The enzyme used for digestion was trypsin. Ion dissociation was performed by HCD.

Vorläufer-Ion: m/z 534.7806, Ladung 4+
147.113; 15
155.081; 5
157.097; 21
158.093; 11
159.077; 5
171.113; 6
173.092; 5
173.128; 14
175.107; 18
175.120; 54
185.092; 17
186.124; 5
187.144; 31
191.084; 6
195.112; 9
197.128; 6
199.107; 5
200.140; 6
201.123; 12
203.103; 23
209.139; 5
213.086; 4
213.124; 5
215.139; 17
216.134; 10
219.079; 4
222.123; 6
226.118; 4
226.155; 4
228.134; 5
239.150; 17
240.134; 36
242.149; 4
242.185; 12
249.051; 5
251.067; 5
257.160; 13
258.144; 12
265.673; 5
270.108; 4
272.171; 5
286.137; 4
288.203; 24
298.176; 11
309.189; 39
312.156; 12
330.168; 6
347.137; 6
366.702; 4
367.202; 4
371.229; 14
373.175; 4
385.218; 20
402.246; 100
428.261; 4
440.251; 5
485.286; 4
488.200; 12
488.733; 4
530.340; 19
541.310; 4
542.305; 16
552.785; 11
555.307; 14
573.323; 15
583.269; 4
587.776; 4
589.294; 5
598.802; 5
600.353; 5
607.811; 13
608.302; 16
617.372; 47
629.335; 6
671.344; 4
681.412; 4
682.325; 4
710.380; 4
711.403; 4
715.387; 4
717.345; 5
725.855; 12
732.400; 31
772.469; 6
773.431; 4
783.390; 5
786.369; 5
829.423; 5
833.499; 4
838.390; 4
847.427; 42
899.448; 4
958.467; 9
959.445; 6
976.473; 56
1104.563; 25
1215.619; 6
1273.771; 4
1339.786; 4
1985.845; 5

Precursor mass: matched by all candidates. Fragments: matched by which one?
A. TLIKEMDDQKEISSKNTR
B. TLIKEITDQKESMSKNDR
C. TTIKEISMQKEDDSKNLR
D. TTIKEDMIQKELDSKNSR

C; TTIKEISMQKEDDSKNLR. b and y ion matches: 2 for A, 2 for B, 18 for C and 3 for D.

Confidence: almost certain, 99%
Identified fragments:
  158.093 y1-NH3
  173.128 int IS-CO
  175.107 a2
  175.120 y1
  185.092 b2-H2O
  187.144 int TI-CO
  191.084 int SM-CO
  197.128 int TI-H2O
  200.140 int NL-CO
  201.123 int IS
  203.103 b2
  215.139 int TI
  216.134 int SK
  219.079 int SM
  228.134 int NL
  240.134 int KE-H2O
  242.185 int IK
  257.160 y4-NH3 2+
  258.144 int KE
  265.673 y4 2+
  288.203 y2
  298.176 b3-H2O
  309.189 y5 2+
  312.156 int EIS-H2O
  330.168 int EIS
  347.137 int SMQ
  366.702 y6 2+
  371.229 int IKE
  385.218 y3-NH3
  402.246 y3
  488.200 int KEDD
  488.733 y8 2+
  530.340 y4
  552.785 y9 2+
  555.307 b5-H2O
  573.323 b5
  600.353 y5-NH3
  607.811 y10-H2O 2+
  608.302 y10-NH3 2+
  617.372 y5
  717.345 y12-NH3 2+
  725.855 y12 2+
  732.400 y6
  773.431 b7
  829.423 y7-H2O
  838.390 y14-NH3 2+
  847.427 y7
  958.467 y8-H2O
  959.445 y8-NH3
  976.473 y8
  1104.563 y9